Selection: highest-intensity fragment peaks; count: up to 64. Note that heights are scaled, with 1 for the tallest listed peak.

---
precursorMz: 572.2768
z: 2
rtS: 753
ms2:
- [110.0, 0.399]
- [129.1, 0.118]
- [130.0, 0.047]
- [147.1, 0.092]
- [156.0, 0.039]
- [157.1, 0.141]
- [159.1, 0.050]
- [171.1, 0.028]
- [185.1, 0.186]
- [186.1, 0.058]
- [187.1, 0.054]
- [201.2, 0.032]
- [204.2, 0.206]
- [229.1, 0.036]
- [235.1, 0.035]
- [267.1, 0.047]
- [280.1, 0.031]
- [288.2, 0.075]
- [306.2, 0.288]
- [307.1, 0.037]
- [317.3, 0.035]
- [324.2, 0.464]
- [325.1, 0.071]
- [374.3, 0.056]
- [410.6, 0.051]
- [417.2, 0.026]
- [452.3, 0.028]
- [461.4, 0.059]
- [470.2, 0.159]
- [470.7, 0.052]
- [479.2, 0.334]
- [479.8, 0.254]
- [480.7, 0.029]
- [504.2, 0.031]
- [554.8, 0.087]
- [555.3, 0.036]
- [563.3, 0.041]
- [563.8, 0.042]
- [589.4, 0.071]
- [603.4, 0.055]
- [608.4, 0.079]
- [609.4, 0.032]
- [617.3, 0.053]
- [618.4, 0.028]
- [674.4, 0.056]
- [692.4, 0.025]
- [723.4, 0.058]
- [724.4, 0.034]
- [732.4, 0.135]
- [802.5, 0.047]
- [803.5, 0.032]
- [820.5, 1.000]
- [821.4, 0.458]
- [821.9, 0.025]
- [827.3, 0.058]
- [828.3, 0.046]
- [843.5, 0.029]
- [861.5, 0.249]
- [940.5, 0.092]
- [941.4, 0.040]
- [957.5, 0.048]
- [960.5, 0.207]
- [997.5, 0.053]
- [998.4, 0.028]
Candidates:
1) GEHPDFSGLGK, firm
Mods: none
Chemical formula: C50H74N14O17
Precursor mass error: +3.0 ppm
Bond coverage: 9 of 10
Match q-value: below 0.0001
Protein match: Geranylgeranyl reductase (Nmar_1514, A9A4V6)
Species: Nitrosopumilus maritimus
Residues whose order the peaks leave open: G1-E2
Labelled peaks:
  110.0 imm(H)
  129.1 y1-H2O
  147.1 y1
  159.1 a2
  204.2 y2
  306.2 b3-H2O
  317.3 y3
  324.2 b3
  374.3 y4
  461.4 y5
  470.2 y9-H2O++
  479.2 y9++
  563.3 precursor-H2O++
  608.4 y6
  609.4 y6 isotope
  723.4 y7
  724.4 y7 isotope
  802.5 y8-H2O
  820.5 y8
  821.4 y8 isotope
  827.3 b8
  940.5 b9
  941.4 b9 isotope
  957.5 y9
  997.5 b10
  998.4 b10 isotope

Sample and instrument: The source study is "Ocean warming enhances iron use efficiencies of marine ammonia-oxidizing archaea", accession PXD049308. The specimen is from Nitrosopumilus maritimus SCM1. Digestion of the proteins employed trypsin. The data come from Orbitrap Fusion. The fragment scans are low resolution (about ±0.5 m/z).